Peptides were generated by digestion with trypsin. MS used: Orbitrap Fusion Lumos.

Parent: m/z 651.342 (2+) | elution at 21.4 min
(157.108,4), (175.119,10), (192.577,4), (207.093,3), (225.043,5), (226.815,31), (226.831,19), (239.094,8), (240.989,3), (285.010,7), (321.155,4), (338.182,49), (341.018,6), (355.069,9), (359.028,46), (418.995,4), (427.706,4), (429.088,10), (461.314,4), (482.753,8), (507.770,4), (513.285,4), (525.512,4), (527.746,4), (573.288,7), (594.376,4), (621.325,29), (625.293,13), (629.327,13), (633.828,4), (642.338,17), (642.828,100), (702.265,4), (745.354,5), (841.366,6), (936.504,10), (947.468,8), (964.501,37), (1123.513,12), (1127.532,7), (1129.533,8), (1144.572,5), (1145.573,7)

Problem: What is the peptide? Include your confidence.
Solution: (tmtpro)-RSETGEYR
Match probability: 85%
Close rivals: another sequence or form, probability 15%

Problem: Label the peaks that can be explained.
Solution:
m/z 175.119: y1
m/z 338.182: y2
m/z 625.293: y5
m/z 841.366: y7
m/z 461.314: b1
m/z 964.501: b6
m/z 482.753: b6++
m/z 157.108: y1-H2O
m/z 321.155: y2-NH3
m/z 947.468: b6-NH3
m/z 936.504: a6
m/z 642.338: parent-H2O++
m/z 642.828: parent-NH3++

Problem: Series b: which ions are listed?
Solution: b1 and b6.

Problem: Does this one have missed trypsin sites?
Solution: 1; cleavage was missed after R1.